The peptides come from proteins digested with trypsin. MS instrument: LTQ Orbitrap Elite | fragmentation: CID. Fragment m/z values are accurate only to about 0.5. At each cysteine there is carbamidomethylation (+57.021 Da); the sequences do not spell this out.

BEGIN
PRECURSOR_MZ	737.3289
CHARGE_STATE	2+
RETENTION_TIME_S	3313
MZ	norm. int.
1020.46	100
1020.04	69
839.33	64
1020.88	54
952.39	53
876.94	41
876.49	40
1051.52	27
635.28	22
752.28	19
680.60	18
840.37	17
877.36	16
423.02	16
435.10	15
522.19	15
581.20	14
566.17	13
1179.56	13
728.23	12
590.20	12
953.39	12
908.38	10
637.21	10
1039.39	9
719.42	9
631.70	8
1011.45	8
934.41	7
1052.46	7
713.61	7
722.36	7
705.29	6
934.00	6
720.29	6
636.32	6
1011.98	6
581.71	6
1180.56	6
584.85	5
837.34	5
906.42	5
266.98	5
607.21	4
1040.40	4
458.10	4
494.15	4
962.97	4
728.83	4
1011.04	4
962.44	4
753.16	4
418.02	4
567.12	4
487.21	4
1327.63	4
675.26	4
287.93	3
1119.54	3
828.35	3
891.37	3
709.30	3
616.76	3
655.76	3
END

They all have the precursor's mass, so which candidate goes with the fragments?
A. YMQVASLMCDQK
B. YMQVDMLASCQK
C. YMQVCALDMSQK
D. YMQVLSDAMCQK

The answer is YMQVLSDAMCQK, option D. b and y ions matched: 9 for A, 12 for B, 9 for C and 18 for D.

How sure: high, 99%
Peak assignments:
ion	m/z
a2	266.98
b3	423.02
y3	435.10
a4	494.15
b4	522.19
y4	566.17
y4 13C	567.12
y10-H2O++	581.20
y10++	590.20
a5	607.21
b5	635.28
b5 13C	636.32
y5	637.21
y11++	655.76
b6-NH3	705.29
b6	722.36
precursor-H2O++	728.23
y6	752.28
y6 13C	753.16
b7	837.34
y7	839.33
y7 13C	840.37
b8-NH3	891.37
b8	908.38
y8-H2O	934.41
y8	952.39
y8 13C	953.39
a9	1011.45
b9	1039.39
b9 13C	1040.40
y9	1051.52
y9 13C	1052.46
y10	1179.56
y10 13C	1180.56
b11	1327.63